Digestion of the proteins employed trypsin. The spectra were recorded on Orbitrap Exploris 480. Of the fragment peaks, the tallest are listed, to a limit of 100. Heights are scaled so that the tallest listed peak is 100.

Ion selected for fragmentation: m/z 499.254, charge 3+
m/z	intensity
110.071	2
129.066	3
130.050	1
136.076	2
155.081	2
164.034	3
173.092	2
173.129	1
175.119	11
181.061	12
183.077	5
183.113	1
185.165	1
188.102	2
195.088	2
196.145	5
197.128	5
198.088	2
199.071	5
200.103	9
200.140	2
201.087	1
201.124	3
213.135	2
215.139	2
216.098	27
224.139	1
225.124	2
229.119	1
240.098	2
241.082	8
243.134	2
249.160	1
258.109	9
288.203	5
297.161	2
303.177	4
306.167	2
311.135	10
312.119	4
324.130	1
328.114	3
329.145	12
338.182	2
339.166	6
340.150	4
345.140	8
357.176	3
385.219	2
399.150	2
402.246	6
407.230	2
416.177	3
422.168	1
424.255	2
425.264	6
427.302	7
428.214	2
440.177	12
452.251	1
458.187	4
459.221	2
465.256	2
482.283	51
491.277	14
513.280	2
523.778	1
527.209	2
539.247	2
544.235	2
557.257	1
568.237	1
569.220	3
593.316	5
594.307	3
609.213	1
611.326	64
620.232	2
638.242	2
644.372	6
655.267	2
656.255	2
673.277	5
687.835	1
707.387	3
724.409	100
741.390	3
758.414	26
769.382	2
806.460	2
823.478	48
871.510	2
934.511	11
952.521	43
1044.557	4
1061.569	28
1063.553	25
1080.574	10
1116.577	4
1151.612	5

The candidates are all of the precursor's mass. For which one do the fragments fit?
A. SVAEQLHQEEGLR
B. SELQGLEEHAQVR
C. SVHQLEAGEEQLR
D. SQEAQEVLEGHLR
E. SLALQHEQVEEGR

D - SQEAQEVLEGHLR. b and y ions with a match: 2 for A, 2 for B, 2 for C, 17 for D and 2 for E.

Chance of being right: 99%
Fragment matches:
- 110.071: Imm-H
- 173.092: internal-EA-28
- 175.119: y1
- 183.077: internal-EA-18
- 188.102: a2
- 195.088: internal-GH
- 198.088: b2-18
- 199.071: b2-17
- 200.103: internal-AQ
- 201.087: internal-EA
- 201.124: internal-EV-28
- 213.135: y3^2
- 215.139: internal-LE-28
- 216.098: b2
- 225.124: internal-LE-18
- 229.119: internal-EV
- 240.098: internal-QE-18
- 243.134: internal-LE
- 258.109: internal-QE
- 288.203: y2
- 297.161: y5-18^2
- 306.167: y5^2
- 311.135: internal-QEA-18
- 324.130: internal-EGH
- 328.114: b3-17
- 329.145: internal-QEA
- 339.166: internal-QEV-18
- 345.140: b3
- 357.176: internal-QEV
- 399.150: b4-17
- 416.177: b4
- 425.264: y3
- 428.214: internal-AQEV
- 458.187: internal-EAQE
- 465.256: y4-17
- 482.283: y4
- 527.209: b5-17
- 544.235: b5
- 593.316: y5-18
- 611.326: y5
- 655.267: b6-18
- 656.255: b6-17
- 673.277: b6
- 707.387: y6-17
- 724.409: y6
- 823.478: y7
- 934.511: y8-18
- 952.521: y8
- 1063.553: y9-17
- 1080.574: y9
- 1151.612: y10